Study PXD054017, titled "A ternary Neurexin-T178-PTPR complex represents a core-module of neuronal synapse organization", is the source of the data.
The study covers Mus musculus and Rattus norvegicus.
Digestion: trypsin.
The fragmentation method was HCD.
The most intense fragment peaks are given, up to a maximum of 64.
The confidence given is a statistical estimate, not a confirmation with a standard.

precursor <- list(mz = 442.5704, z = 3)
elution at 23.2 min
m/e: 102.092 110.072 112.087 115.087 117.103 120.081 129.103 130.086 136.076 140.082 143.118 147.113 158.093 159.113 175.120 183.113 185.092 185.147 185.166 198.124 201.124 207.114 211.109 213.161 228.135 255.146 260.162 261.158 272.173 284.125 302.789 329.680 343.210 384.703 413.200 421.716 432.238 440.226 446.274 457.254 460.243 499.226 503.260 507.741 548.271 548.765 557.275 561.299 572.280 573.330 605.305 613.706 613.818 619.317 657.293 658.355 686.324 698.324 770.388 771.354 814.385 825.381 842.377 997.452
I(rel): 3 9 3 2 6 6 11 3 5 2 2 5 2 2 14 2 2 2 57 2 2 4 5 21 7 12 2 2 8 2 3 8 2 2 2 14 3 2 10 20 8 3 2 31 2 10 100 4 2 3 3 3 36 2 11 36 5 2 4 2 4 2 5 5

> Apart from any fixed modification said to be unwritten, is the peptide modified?
No reportable modification.

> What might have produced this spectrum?
VLVGDRNDNAPR [very high]

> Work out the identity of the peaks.
175.12 (y1) | 272.17 (y2) | 343.21 (y3) | 457.25 (y4) | 572.28 (y5) | 686.32 (y6) | 421.72 (y7++) | 507.74 (y9++) | 557.28 (y10++) | 613.82 (y11++) | 213.16 (b2) | 158.09 (y1-NH3) | 255.15 (y2-NH3) | 440.23 (y4-NH3) | 413.20 (y7-NH3++) | 997.45 (y9-NH3) | 499.23 (y9-NH3++) | 548.27 (y10-H2O++) | 548.77 (y10-NH3++) | 605.31 (y11-NH3++) | 185.17 (a2) | 112.09 (immonium R-NH3)

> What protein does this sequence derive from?
Protocadherin gamma B2-alpha C (Q8K486, Mus musculus), residues 549 to 560; the same sequence is also encoded elsewhere (other genes: 10).